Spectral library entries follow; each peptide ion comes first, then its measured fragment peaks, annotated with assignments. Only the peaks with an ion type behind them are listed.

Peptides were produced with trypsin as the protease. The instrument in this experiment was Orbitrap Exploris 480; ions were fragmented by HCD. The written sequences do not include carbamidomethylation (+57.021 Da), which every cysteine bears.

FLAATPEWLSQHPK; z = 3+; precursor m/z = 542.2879
[102.055, 16] imm(E)
[110.071, 32] imm(H)
[120.081, 100] imm(F)
[129.102, 51] y(1)-H2O
[130.086, 25] y(1)-NH3
[147.113, 33] y(1)
[159.091, 16] imm(W)
[233.164, 46] a(2)
[244.165, 20] y(2)
[261.159, 17] b(2)
[486.267, 16] b(5)-H2O
[561.291, 39] y(9) 2+
[596.315, 17] y(5)
[709.398, 16] y(6)
[895.478, 16] y(7)
[1121.571, 20] y(9)
Chance of being right: 99%

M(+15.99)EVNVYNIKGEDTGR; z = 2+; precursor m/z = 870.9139
[175.119, 8] y(1)
[232.140, 5] y(2)
[249.090, 6] a(2)
[277.085, 26] b(2)
[312.154, 5] b(3)-CH4SO
[333.188, 30] y(3)
[376.153, 31] b(3)
[426.196, 6] b(4)-CH4SO
[448.212, 9] y(4)
[490.196, 16] b(4)
[525.264, 6] b(5)-CH4SO
[561.269, 7] a(5)
[577.258, 5] y(5)
[589.262, 24] b(5)
[626.319, 8] y(11) 2+
[634.278, 37] y(6)
[683.337, 12] y(12) 2+
[732.875, 24] y(13) 2+
[752.330, 5] b(6)
[762.373, 30] y(7)
[838.915, 100] p-CH4SO 2+
[861.900, 17] p-H2O 2+
[866.366, 4] b(7)
[875.462, 12] y(8)
[972.482, 7] y(9)-NH3
[979.456, 7] b(8)
[989.499, 27] y(9)
[1135.549, 7] y(10)-NH3
[1152.565, 63] y(10)
[1251.626, 14] y(11)
[1348.638, 7] y(12)-NH3
[1365.675, 34] y(12)
[1464.736, 8] y(13)
Chance of being right: 99%

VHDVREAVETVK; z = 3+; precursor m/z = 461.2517
[102.055, 8] imm(E)
[110.071, 16] imm(H)
[129.102, 74] y(1)-H2O
[130.086, 33] y(1)-NH3
[147.113, 61] y(1)
[237.134, 21] b(2)
[352.161, 7] b(3)
[428.230, 100] y(11) 3+
[515.799, 28] y(9) 2+
[518.264, 13] b(9) 2+
[559.781, 13] b(10)-H2O 2+
[568.787, 8] b(10) 2+
[573.311, 48] y(10) 2+
[641.840, 28] y(11) 2+
Chance of being right: 99%

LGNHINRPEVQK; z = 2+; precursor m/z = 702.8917
[101.072, 9] imm(Q)
[110.071, 32] imm(H)
[129.102, 75] y(1)-H2O
[130.087, 20] y(1)-NH3
[147.113, 38] y(1)
[200.141, 8] IN-CO internal
[228.136, 11] IN internal
[257.161, 14] a(3)
[258.143, 25] y(2)-NH3
[275.173, 15] y(2)
[374.237, 16] y(3)
[394.219, 32] b(7)-H2O 2+
[422.214, 32] b(4)
[507.307, 12] a(5)
[516.270, 17] b(9) 2+
[535.301, 23] b(5)
[557.298, 8] b(10)-NH3 2+
[560.815, 35] y(9) 2+
[565.807, 25] b(10) 2+
[600.337, 20] y(5)
[617.838, 17] y(10) 2+
[621.330, 9] b(11)-NH3 2+
[629.837, 62] b(11) 2+
[646.347, 25] y(11) 2+
[693.891, 30] p-H2O 2+
[694.379, 94] p-NH3 2+
[694.879, 100] p-NH3 2+ isotope
[756.445, 11] y(6)
[805.443, 15] b(7)
[870.477, 52] y(7)
[983.564, 46] y(8)
[1031.535, 29] b(9)
[1120.627, 8] y(9)
[1130.605, 28] b(10)
[1258.669, 14] b(11)
[1259.677, 19] b(11) isotope
Chance of being right: 99%